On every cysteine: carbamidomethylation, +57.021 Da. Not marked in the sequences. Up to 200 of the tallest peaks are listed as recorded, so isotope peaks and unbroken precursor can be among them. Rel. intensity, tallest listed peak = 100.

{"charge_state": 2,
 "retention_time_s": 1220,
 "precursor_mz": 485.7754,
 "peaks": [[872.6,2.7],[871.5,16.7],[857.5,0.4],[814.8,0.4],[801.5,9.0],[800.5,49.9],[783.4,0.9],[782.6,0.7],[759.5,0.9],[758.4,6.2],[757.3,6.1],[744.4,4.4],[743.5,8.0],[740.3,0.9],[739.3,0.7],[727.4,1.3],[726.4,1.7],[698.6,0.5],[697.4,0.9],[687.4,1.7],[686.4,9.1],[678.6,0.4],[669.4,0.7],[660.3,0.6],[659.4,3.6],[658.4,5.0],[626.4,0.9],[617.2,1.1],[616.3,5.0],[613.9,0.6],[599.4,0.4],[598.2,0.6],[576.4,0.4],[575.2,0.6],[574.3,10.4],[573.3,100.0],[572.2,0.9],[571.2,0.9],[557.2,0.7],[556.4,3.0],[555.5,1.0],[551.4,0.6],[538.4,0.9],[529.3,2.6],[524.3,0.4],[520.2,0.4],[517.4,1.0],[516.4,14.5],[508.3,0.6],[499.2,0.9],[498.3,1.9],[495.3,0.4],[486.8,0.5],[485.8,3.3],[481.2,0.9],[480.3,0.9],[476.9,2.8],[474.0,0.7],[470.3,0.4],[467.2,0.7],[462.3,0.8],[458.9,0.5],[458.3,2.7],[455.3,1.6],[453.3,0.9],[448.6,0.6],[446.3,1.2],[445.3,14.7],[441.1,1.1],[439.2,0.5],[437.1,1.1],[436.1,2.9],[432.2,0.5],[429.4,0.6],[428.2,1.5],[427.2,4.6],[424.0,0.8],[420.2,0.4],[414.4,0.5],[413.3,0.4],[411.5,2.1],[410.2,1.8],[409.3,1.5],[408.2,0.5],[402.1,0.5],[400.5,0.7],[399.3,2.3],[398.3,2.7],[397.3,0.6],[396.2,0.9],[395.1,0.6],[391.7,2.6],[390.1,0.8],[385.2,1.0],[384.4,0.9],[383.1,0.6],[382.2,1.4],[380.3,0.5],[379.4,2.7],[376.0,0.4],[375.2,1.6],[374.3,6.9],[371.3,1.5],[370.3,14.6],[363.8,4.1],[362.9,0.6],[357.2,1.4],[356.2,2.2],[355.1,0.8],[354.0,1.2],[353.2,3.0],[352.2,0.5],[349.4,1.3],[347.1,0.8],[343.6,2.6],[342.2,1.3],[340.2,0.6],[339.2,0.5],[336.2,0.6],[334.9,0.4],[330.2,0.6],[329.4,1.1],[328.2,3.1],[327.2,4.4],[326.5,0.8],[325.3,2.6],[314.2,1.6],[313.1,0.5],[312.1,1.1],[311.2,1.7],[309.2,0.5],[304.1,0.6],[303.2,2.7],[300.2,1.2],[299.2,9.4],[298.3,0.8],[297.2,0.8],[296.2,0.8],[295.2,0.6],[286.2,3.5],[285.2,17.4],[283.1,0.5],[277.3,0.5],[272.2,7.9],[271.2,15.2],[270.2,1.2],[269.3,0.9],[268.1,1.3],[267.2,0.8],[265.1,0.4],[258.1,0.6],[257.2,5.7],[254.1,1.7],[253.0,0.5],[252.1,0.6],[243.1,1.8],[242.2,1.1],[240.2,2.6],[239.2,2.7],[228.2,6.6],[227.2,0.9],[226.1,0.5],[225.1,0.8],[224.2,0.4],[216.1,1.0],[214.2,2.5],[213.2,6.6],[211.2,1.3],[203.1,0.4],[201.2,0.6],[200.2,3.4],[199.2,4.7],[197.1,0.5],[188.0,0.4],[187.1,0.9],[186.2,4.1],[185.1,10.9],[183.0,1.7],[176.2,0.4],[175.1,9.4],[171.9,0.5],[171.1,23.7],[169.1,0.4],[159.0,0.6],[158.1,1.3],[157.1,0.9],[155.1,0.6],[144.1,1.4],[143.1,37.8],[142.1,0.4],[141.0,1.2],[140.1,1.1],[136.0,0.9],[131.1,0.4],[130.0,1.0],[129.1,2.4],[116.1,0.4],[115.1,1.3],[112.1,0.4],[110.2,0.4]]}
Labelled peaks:
175.1 y1
303.2 y2
374.3 y3
445.3 y4
516.4 y5
573.3 y6
686.4 y7
743.5 y8
800.5 y9
871.5 y10
171.1 b2
228.2 b3
285.2 b4
398.3 b5
356.2 y3-H2O
556.4 y6-NH3
143.1 a2
257.2 a4
370.3 a5
375.2 y3 M+1
446.3 y4 M+1
517.4 y5 M+1
557.2 y6-NH3 M+1
574.3 y6 M+1
687.4 y7 M+1
744.4 y8 M+1
801.5 y9 M+1
872.6 y10 M+1
Best hit: VAGGIGAAAQR 99%
Bonds covered: 10 of 10
Protein match: Penicillin-binding protein activator (N4G62_15445, A0ABU5LU05)
Location: 215-225
Neutral mass: 969.536 Da
Stretches of unproven order: none

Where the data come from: Species listed for the study: Rhizobium sp. Leaf68 and Sphingomonas sp. Leaf257. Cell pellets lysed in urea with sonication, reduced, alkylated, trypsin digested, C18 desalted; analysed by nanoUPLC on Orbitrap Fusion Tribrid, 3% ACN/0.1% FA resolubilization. Proteolytic enzyme: trypsin. The instrument in this experiment was Orbitrap Fusion; ions were fragmented by HCD. The fragment scans are low resolution (about ±0.5 m/z).